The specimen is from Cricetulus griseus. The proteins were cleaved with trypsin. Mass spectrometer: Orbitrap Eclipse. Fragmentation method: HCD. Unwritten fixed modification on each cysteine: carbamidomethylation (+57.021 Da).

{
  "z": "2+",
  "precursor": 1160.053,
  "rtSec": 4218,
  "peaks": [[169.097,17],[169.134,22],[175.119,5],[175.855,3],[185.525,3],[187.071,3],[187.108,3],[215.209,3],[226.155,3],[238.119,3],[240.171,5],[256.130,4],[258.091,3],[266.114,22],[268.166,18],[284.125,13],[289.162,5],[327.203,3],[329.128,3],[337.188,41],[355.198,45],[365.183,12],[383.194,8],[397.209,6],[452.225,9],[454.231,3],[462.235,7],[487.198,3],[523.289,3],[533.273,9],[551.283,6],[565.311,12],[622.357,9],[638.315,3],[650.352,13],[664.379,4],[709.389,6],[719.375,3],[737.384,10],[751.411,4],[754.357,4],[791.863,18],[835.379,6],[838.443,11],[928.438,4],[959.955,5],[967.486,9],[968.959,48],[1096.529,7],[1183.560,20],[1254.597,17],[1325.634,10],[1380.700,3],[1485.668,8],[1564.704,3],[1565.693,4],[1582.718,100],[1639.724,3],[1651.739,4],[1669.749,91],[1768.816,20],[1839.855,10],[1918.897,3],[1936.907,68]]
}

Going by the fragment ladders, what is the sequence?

The precursor at m/z 1160.053 with charge 2+ has a neutral mass of 2318.091 Da.

y series (read from the C-terminus; start 19.018, water plus a proton):
y1 175.119: +156.101 = R
y2 289.162: +114.043 = N
y3 452.225: +163.063 = Y
y4 565.311: +113.086 = L/I
y5 664.379: +99.068 = V
y6 751.411: +87.032 = S
y7 838.443: +87.032 = S
y8 967.486: +129.043 = E
y9 1096.529: +129.043 = E
y10 1183.560: +87.031 = S
y11 1254.597: +71.037 = A
y12 1325.634: +71.037 = A
y13 1485.668: +160.034 = C(+57.02)
y14 1582.718: +97.050 = P
y15 1669.749: +87.031 = S
y16 1768.816: +99.067 = V
y17 1839.855: +71.039 = A
y18 1936.907: +97.052 = P
Final y -> MH+: 382.19 = residues not identified by this step

From a start of one proton (1.007), the b ions read from the N-terminal end:
b 187.071: +186.064 = a gap that fits W, or A + D, or E + G (order open)
b 284.125: +97.054 = P
b 383.194: +99.069 = V
b 551.283: +168.089 = a gap that fits A + P (order open)
b 650.352: +99.069 = V
b 737.384: +87.032 = S

Combined: <gap 186.064>PVPAVSPCAASEESSVLYNR. These steps give only the mass of each gap. L = Leu or Ile.

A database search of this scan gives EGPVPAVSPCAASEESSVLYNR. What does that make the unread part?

- EG: calculated 186.064, observed 186.064
Peptide mass: 2318.085 Da (calculated).

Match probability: 99%
Marked peaks: 175.119 (y1), 289.162 (y2), 452.225 (y3), 565.311 (y4), 664.379 (y5), 751.411 (y6), 838.443 (y7), 967.486 (y8), 1096.529 (y9), 1183.560 (y10), 1254.597 (y11), 1325.634 (y12), 1485.668 (y13), 1582.718 (y14), 791.863 (y14++), 1669.749 (y15), 835.379 (y15++), 1768.816 (y16), 1839.855 (y17), 1936.907 (y18), 968.959 (y18++), 187.071 (b2), 284.125 (b3), 383.194 (b4), 551.283 (b6), 650.352 (b7), 737.384 (b8), 1564.704 (y14-H2O), 1565.693 (y14-NH3), 1651.739 (y15-H2O), 1918.897 (y18-H2O), 959.955 (y18-H2O++), 266.114 (b3-H2O), 365.183 (b4-H2O), 462.235 (b5-H2O), 533.273 (b6-H2O), 719.375 (b8-H2O), 256.130 (a3), 355.198 (a4), 523.289 (a6), 622.357 (a7), 709.389 (a8), 169.097 (internal PA), 187.108 (internal VS), 258.091 (internal PC), 268.166 (internal VPA), 329.128 (internal PCA), 487.198 (internal PCAAS)